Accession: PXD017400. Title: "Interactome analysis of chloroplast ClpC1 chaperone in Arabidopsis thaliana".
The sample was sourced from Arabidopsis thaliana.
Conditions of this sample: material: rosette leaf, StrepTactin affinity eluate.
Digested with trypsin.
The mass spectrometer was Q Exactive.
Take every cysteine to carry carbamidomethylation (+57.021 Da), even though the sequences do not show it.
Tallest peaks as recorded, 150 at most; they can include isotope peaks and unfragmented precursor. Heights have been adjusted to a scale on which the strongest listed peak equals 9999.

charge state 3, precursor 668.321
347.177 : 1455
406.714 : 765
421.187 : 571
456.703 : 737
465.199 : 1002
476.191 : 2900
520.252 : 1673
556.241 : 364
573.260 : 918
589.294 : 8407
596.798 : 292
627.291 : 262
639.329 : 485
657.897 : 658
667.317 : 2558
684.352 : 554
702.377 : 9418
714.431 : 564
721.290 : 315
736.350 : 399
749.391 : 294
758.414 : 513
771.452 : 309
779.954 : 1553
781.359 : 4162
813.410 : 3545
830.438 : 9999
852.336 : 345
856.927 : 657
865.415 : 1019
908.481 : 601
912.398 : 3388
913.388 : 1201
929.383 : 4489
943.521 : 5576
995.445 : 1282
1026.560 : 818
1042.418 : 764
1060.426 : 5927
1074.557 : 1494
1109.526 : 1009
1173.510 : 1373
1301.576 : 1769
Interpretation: AHPDVFN(deam)M(ox)MLQILEDGR
Certainty: 85%
Calculated mass: 2001.9288 Da
Share of listed intensity explained: 66%
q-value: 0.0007
Measured neutral mass: 2001.941 Da
Residues whose order the peaks leave open: A1-D4, F6-M8, L13-R17
Fragment assignments:
- y7-H2O²⁺, 406.714
- b4, 421.187
- b8²⁺, 465.199
- b5, 520.252
- y5, 589.294
- y6, 702.377
- int. PDVFN(deam)M(ox), 721.290
- y7-NH3, 813.410
- y7, 830.438
- b8, 929.383
- y8, 943.521
- b9-H2O, 1042.418
- b9, 1060.426
- y9, 1074.557
- b10, 1173.510
- b11, 1301.576